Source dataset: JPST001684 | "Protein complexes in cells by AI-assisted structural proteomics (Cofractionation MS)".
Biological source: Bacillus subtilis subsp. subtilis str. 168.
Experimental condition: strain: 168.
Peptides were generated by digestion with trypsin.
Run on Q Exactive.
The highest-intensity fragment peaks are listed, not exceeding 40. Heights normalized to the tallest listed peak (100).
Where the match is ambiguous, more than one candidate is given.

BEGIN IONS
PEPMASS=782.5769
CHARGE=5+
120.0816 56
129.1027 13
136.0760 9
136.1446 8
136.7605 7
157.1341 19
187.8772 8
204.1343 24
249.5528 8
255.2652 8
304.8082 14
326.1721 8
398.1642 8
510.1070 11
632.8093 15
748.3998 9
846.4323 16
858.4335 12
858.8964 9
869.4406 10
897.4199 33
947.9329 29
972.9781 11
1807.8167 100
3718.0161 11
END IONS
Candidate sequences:
  GAQTASHMIKPDLFFALDASPANDMSGDKNEFGQLGK, 0.60
  another sequence or form, 0.40
Measured neutral mass: 3907.848 Da
Fragment assignments: 204.1343 is y2, 1807.8167 is y17, 947.9329 is y18 2+, 897.4199 is b9, 858.4335 is b16 2+, 129.1027 is y1-H2O, 326.1721 is int PDL, 398.1642 is int PAND, 120.0816 is immonium F